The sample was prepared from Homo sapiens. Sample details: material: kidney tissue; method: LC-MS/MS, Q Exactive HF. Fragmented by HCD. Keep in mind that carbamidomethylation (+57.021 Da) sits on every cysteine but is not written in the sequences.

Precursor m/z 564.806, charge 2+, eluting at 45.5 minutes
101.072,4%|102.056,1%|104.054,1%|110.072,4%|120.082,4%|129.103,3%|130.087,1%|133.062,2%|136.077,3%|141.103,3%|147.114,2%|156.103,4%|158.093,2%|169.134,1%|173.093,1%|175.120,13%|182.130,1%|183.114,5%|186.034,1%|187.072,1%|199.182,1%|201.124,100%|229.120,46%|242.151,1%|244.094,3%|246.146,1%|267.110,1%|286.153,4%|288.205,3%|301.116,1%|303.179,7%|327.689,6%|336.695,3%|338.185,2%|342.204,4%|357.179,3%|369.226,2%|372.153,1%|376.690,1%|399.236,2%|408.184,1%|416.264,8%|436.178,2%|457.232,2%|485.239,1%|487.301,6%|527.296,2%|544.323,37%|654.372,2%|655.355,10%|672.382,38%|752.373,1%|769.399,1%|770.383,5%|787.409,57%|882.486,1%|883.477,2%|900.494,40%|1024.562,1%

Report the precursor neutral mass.
It comes to 1127.597 Da, via (m/z − 1.00728) × 2.

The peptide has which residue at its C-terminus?
R = arginine.

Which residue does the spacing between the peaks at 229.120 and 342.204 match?
Here the gap is 113.084, a match for leucine or isoleucine (L/I) with its residue mass of 113.084.

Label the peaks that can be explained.
mz,ion
175.120,y1 +R
303.179,y2 +Q
416.264,y3 +L
487.301,y4 +A
544.323,y5 +G
672.382,y6 +Q
336.695,y6^2+
787.409,y7 +D
900.494,y8 +L
229.120,b2 +DI
342.204,b3 +L
457.232,b4 +D
158.093,y1-17
286.153,y2-17
399.236,y3-17
527.296,y5-17
655.355,y6-17
769.399,y7-18
770.383,y7-17
882.486,y8-18
201.124,a2
242.151,internal LQ
244.094,internal DQ
301.116,internal DQG
357.179,internal LDQ
372.153,internal DQGA
101.072,Imm-Q

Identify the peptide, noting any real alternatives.
DILDQGALQR (99%)